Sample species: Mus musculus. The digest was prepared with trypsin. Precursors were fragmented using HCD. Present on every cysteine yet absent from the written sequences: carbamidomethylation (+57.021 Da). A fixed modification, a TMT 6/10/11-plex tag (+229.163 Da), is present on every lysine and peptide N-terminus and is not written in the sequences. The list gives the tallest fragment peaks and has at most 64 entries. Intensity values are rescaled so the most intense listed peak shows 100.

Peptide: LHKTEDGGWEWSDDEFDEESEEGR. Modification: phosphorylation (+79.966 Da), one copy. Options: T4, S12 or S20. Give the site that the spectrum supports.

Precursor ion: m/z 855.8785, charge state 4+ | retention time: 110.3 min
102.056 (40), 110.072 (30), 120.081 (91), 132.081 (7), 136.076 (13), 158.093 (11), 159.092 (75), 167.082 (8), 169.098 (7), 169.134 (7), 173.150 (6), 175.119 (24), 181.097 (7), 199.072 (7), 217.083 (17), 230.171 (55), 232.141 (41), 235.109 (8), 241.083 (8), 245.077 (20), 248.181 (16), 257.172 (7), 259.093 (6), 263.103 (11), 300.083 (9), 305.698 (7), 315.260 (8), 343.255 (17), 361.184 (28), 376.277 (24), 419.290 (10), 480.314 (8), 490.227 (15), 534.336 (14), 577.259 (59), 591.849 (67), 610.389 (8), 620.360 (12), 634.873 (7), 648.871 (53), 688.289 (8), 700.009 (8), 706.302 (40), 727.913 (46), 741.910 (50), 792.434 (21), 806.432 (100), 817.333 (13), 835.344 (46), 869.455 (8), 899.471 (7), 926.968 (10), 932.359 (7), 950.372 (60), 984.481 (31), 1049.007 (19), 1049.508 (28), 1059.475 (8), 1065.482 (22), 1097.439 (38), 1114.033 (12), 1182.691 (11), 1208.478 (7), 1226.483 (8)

With the modification on S12 there is a fit to b6++ at 591.849, b8++ at 648.871 and b10++ at 806.432; with it on T4 there is not. S12 fits y5+ at 577.259, y7+ at 835.344 and y8+ at 950.372; the alternative, S20, fails to. The modification is located at S12, i.e. LHKTEDGGWEWS(ph)DDEFDEESEEGR.

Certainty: 99%
Annotated peaks:
102.056,E immonium
110.072,H immonium
120.081,F immonium
158.093,y1-NH3+
159.092,W immonium
175.119,y1+
181.097,y3++
199.072,ES-H2O internal
217.083,ES internal
230.171,whole tag
232.141,y2+
235.109,FD-CO internal
241.083,EE-H2O internal
245.077,ED internal
259.093,EE internal
263.103,FD internal
315.260,a1+
343.255,b1+
361.184,y3+
419.290,b3++
480.314,b2+
490.227,y4+
534.336,b5++
577.259,y5+
591.849,b6++
620.360,b7++
648.871,b8++
688.289,y6-H2O+
706.302,y6+
741.910,b9++
806.432,b10++
817.333,y7-H2O+
835.344,y7+
899.471,b11++
932.359,y8-H2O+
950.372,y8+
1049.007,b14-H3PO4++
1049.508,b14-H3PO4++ isotope
1097.439,y9+
1182.691,b6+
1208.478,y10-H2O+
1226.483,y10+